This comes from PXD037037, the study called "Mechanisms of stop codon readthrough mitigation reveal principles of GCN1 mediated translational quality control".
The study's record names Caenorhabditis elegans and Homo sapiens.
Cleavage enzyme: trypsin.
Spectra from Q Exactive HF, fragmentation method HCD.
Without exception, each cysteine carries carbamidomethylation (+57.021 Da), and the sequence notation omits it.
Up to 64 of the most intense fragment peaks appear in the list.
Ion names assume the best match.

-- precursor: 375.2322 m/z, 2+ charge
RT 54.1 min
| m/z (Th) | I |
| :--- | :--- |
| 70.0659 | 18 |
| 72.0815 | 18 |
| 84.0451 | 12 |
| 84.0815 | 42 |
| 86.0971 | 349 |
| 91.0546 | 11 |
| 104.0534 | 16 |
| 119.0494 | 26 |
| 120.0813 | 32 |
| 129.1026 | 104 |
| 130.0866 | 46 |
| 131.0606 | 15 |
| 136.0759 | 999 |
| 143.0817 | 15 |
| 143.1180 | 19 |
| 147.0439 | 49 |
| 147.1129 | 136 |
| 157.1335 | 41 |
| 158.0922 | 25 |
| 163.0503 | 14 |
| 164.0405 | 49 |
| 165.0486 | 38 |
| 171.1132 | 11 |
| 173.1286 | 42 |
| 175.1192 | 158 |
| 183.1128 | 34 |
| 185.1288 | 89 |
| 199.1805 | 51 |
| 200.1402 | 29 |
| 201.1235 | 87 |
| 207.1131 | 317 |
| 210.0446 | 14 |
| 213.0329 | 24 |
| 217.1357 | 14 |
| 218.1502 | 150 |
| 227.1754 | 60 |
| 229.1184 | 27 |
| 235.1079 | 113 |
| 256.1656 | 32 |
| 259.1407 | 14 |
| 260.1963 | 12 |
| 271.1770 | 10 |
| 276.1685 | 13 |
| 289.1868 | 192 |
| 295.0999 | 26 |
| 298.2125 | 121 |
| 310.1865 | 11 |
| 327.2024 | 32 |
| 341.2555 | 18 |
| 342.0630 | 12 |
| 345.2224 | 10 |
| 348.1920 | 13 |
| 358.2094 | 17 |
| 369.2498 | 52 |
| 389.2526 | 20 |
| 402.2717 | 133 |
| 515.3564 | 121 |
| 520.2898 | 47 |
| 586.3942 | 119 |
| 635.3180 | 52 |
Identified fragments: 84.0815 = imm K-NH3; 86.0971 = imm L/I; 129.1026 = y1-H2O; 130.0866 = y1-NH3; 136.0759 = imm Y; 143.0817 = int AA; 147.1129 = y1; 157.1335 = int AI-CO; 185.1288 = int AI; 199.1805 = int IL-CO; 200.1402 = y2-H2O; 201.1235 = y2-NH3; 207.1131 = a2; 218.1502 = y2; 227.1754 = int IL; 235.1079 = b2; 256.1656 = int LAA; 271.1770 = y3-H2O; 289.1868 = y3; 298.2125 = int AIL; 348.1920 = b3; 369.2498 = int AILA; 402.2717 = y4; 515.3564 = y5; 586.3942 = y6
Candidate peptides:
1) YAILAAK: 0.99
Mods: none
Theoretical neutral mass: 748.4483 Da
Error: +2.0 ppm
Explained intensity: 78%
Bond coverage: 6 of 6
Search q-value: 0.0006
Neutral mass: 748.450 Da